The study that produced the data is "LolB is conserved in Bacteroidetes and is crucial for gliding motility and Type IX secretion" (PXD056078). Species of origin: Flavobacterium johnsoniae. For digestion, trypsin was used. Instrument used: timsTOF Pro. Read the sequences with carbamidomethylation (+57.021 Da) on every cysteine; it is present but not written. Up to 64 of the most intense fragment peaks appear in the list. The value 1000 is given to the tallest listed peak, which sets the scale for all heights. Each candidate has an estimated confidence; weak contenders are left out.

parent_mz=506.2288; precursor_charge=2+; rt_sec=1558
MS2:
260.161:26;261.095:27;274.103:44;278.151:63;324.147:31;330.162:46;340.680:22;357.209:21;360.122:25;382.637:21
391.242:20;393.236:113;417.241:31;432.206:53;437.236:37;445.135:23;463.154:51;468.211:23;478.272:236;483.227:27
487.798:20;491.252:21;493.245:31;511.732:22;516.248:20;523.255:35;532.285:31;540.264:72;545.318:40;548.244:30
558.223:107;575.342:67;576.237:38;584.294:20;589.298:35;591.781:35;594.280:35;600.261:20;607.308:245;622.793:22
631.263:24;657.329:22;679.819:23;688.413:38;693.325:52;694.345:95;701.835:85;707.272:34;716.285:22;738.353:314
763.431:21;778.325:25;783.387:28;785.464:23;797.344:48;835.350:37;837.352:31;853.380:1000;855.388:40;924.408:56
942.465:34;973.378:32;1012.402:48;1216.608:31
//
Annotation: y7 853.38; y6 738.35; y5 607.31; y4 478.27; y2 278.15; y8 924.41; b3 274.10; y5-H2O 589.30; b7-H2O 716.29; y3 391.24
Hits:
1. SADMESIMK 99%
Modified residues: none | Mass error: +1.8 ppm | Intensity explained: 50% | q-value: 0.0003 | Species: Flavobacterium johnsoniae | Precursor neutral mass: 1010.443 Da | Peptide ends: one end was not made by the enzyme